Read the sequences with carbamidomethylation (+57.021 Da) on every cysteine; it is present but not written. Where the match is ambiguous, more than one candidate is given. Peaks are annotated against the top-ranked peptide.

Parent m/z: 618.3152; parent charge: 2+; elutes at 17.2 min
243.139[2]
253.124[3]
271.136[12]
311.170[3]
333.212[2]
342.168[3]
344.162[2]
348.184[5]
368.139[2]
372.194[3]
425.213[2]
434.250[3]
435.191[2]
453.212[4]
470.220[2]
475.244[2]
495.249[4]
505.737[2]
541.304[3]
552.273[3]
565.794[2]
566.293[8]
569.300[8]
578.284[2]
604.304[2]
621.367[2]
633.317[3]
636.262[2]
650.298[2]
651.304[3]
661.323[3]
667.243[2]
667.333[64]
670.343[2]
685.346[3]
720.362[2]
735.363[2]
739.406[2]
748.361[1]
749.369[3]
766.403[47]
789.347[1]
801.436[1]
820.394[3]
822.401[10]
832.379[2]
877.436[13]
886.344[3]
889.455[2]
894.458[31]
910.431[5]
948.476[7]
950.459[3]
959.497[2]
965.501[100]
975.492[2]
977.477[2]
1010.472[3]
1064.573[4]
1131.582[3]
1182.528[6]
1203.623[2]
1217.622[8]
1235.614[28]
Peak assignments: 348.184 is y(3) +NSK | 495.249 is y(4) +F | 566.293 is y(5) +A | 667.333 is y(6) +T | 766.403 is y(7) +V | 894.458 is y(8) +Q | 965.501 is y(9) +A | 1064.573 is y(10) +V | 271.136 is b(3) +NGV | 342.168 is b(4) +A | 569.300 is b(6) +QV | 670.343 is b(7) +T | 650.298 is y(6)-NH3 | 749.369 is y(7)-NH3 | 877.436 is y(8)-NH3 | 948.476 is y(9)-NH3 | 253.124 is b(3)-H2O | 453.212 is b(5)-NH3 | 552.273 is b(6)-NH3 | 243.139 is a(3) | 541.304 is a(6)
Suggested sequence: NGVAQVTAFNSK [0.99]
Mods: none
Elemental formula: C53H86N16O18
Calculated monoisotopic mass: 1234.6306 Da
Matched intensity: 70%
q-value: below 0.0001
From protein: Cutinase (PDIGIT_LOCUS6033, A0A9W4UCT3)
Location: 93-104
Protein's organism: Periconia digitata

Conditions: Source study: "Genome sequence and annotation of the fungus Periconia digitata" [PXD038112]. The sample was sourced from Periconia digitata. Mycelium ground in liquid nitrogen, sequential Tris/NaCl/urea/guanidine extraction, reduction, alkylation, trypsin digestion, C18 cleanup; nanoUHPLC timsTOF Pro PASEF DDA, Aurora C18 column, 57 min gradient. Recorded for this sample: strain: Y3 (CNCM I-4278); material: mycelium. Proteins were subjected to digestion with trypsin. Instrument: timsTOF Pro.